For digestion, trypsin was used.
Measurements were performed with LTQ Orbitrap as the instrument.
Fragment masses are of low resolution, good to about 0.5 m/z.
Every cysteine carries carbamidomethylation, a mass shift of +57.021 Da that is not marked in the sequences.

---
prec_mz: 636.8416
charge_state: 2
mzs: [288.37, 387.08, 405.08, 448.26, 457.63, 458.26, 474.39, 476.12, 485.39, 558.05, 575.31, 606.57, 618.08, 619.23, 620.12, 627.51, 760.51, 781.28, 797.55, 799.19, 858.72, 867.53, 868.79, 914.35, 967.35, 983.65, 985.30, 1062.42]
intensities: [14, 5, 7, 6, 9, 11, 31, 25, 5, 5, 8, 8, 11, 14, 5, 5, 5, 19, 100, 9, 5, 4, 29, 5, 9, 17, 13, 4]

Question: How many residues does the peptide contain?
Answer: Peptide length = 11 residues.

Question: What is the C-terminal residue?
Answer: Arginine, symbol R.

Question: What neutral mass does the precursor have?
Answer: The value is 1271.669 Da, the product of (m/z − 1.00728) and 2.

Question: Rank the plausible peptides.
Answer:
1. ASMDAPLLWIR 99%

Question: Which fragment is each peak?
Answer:
- y2, 288.37
- b4-H2O, 387.08
- b4, 405.08
- a5, 448.26
- b5-H2O, 458.26
- y3, 474.39
- b5, 476.12
- y9^2, 558.05
- b8-H2O, 781.28
- y6, 797.55
- y7, 868.79
- b9-H2O, 967.35
- y8, 983.65
- b9, 985.30

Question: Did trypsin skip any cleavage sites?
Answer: Zero.

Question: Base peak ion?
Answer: The peak at m/z 797.55 comes from y6, that is, the last 6 residues (PLLWIR), charge 1+.

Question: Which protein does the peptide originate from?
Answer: Transcription initiation factor TFIID subunit 2 (OsJ_29324, B9G3J0), residues 772 to 782; it is shared, with other genes numbering 1.